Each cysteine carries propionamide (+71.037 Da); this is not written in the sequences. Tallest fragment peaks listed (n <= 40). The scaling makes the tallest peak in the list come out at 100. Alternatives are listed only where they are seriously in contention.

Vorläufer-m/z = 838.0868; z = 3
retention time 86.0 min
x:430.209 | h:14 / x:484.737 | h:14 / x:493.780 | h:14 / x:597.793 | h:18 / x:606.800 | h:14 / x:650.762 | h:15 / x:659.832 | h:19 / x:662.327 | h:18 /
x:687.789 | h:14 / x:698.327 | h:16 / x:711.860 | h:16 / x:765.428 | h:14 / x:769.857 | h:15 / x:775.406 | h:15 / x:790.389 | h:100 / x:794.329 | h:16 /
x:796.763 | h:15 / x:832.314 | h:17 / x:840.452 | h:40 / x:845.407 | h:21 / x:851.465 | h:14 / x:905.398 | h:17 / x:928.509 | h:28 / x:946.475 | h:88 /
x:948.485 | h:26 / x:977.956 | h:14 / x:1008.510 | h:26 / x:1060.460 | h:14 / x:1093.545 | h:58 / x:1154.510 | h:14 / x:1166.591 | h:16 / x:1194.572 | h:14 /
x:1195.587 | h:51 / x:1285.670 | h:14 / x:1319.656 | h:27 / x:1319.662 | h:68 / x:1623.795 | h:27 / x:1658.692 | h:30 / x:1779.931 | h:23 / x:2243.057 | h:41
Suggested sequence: TNHLVTVEGGWPQFGVGAEICAR, fairly high, 90%
PTMs: only the fixed ones; Mass error: +2.3 ppm; Explained intensity: 40%; From protein: Pyruvate dehydrogenase E1 component subunit beta, mitochondrial (PDHB, P11177); Protein positions: 286-308; Neutral mass: 2511.239 Da
Ion assignments: y5 at 662.327, y7 at 790.389, y9 at 946.475, y10 at 1093.545, y12^2+ at 659.832, b7 at 765.428, b10 at 1008.510, b11 at 1194.572, b11^2+ at 597.793, b15 at 1623.795, a11 at 1166.591, int. PQFG at 430.209

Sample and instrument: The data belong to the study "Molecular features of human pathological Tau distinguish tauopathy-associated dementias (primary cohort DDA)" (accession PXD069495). The sample comes from Homo sapiens. The digest was prepared with trypsin. The measurements were made on timsTOF Pro.